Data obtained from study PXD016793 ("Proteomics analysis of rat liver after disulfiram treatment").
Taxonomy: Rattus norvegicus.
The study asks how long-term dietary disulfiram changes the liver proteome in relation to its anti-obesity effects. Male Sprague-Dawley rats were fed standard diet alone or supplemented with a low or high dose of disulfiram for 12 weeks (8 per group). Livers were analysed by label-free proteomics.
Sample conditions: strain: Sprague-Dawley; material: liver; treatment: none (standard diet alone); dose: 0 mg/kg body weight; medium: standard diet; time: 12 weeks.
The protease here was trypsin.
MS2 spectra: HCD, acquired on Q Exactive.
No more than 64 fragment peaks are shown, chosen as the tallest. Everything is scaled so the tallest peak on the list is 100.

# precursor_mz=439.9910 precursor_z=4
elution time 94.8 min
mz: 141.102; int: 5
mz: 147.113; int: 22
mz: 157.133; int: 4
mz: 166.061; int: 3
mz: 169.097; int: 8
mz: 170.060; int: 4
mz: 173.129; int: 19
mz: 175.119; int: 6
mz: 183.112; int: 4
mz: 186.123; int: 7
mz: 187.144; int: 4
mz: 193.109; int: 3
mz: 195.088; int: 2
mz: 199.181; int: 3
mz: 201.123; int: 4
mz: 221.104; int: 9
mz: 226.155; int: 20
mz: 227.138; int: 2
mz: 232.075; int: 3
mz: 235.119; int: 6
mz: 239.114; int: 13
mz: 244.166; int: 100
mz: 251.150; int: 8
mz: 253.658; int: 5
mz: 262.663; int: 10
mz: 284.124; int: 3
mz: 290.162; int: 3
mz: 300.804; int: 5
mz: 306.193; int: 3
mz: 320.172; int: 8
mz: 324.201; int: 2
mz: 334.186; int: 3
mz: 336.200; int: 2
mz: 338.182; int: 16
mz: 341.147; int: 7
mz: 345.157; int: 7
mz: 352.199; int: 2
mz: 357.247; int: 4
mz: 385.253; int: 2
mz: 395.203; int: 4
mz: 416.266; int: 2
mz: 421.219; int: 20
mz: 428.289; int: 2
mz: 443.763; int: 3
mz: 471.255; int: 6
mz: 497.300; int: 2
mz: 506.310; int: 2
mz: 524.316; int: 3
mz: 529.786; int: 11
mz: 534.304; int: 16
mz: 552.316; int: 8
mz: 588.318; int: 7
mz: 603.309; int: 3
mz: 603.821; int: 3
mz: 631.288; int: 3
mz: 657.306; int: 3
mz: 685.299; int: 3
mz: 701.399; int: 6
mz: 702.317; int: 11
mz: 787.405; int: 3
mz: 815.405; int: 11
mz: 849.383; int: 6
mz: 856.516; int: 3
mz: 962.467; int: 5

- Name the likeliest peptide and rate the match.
  1. SIHTLFGDK[+57.0215]LC[+57.0215]AIPK (90%)

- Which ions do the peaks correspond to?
  m/z 147.11: y(1) +K
m/z 244.17: y(2) +P
m/z 357.25: y(3) +I
m/z 428.29: y(4) +A
m/z 588.32: y(5) +C[+57.0215]
m/z 701.40: y(6) +L
m/z 443.76: y(7)++ +K[+57.0215]
m/z 529.79: y(9)++ +GD
m/z 201.12: b(2) +SI
m/z 338.18: b(3) +H
m/z 552.32: b(5) +TL
m/z 226.16: y(2)-H2O
m/z 227.14: y(2)-NH3
m/z 183.11: b(2)-H2O
m/z 320.17: b(3)-H2O
m/z 421.22: b(4)-H2O
m/z 534.30: b(5)-H2O
m/z 173.13: a(2)
m/z 524.32: a(5)
m/z 221.10: internal HT-H2O
m/z 232.08: internal C[+57.0215]A
m/z 239.11: internal HT
m/z 251.15: internal IH
m/z 334.19: internal IHT-H2O
m/z 345.16: internal LC[+57.0215]A
m/z 352.20: internal IHT
m/z 471.26: internal GDK[+57.0215]L